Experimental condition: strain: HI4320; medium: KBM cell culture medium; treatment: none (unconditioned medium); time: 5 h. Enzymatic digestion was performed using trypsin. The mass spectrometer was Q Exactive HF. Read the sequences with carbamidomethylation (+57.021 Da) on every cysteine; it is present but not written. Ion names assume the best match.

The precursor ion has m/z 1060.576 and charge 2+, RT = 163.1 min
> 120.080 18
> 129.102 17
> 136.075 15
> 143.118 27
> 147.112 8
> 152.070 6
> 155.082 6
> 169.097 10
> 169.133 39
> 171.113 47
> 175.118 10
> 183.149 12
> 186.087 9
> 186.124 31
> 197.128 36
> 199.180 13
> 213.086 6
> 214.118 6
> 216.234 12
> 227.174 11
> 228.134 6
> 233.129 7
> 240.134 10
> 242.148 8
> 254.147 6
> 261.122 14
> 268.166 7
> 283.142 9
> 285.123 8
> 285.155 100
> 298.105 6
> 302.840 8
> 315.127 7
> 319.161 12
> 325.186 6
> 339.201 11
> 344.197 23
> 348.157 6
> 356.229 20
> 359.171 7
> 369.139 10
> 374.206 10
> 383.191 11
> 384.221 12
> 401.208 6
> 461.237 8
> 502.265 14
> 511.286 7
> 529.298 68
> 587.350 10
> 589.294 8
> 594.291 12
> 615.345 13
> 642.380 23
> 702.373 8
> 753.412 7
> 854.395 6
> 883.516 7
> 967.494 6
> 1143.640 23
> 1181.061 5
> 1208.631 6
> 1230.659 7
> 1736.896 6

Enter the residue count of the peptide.
It has 19 residues.

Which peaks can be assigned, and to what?
120.080 → immonium F
129.102 → y1-H2O
136.075 → immonium Y
143.118 → a2
147.112 → y1
169.133 → internal VP-CO
171.113 → b2
186.087 → internal AN
186.124 → internal NV-CO
197.128 → internal VP
214.118 → internal NV
233.129 → internal PY-CO
242.148 → internal LQ
261.122 → internal PY
268.166 → internal PIG
285.155 → b3
319.161 → y3
339.201 → internal QLP
344.197 → internal PVF
348.157 → internal YSP
356.229 → a4
374.206 → internal PYL
383.191 → internal PIGD
384.221 → b4
461.237 → internal SPYL
502.265 → internal PYLQ
511.286 → y5-H2O
529.298 → y5
594.291 → internal PVFYS
615.345 → internal PYLQL
642.380 → y6
753.412 → y7-NH3
883.516 → y8
1143.640 → y10
1230.659 → y11
1736.896 → y15

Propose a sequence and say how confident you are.
VANVPVFYSPYLQLPIGDK
How sure: 0.99
Alternatives: none close

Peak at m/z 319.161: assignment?
The peak at m/z 319.161 is the ion y3, which here means the last 3 residues (GDK), charge 1+.

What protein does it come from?
LPS-assembly protein LptD (imp, B4F2H9, Proteus mirabilis), residues 201 to 219.